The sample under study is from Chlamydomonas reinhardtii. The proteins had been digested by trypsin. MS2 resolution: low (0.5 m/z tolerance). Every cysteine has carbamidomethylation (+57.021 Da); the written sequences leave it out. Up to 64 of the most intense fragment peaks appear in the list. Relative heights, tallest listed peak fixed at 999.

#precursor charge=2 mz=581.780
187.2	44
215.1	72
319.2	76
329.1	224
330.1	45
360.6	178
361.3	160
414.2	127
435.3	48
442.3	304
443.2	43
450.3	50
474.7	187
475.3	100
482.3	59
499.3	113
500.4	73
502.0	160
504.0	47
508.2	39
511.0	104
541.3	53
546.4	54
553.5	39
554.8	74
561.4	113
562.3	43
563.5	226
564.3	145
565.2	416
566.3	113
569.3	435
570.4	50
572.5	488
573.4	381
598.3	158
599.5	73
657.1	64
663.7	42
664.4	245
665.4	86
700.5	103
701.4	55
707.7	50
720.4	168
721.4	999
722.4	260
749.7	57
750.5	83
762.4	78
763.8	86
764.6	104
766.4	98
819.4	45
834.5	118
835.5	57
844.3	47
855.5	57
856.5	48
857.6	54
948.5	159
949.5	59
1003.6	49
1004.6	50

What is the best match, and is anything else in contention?
DVNLGVDMGSR (confident, 99%)

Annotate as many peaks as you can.
319.2	y3 +GSR
450.3	y4 +M
565.2	y5 +D
664.4	y6 +V
721.4	y7 +G
361.3	y7^2
834.5	y8 +L
948.5	y9 +N
474.7	y9^2
215.1	b2 +DV
329.1	b3 +N
442.3	b4 +L
499.3	b5 +G
598.3	b6 +V
844.3	b8 +DM
482.3	b5-NH3
187.2	a2
414.2	a4
572.5	precursor-H2O^2
443.2	b4 iso1
566.3	y5 iso1
599.5	b6 iso1
665.4	y6 iso1
722.4	y7 iso1
835.5	y8 iso1
949.5	y9 iso1

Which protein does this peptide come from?
ABC transporter domain-containing protein (CHLRE_01g034950v5, A0A2K3E754), residues 533 to 543.

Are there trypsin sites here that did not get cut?
The peptide contains none.

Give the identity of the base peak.
Ion: y7. m/z: 721.4. Corresponds to the last 7 residues (GVDMGSR), charge 1+.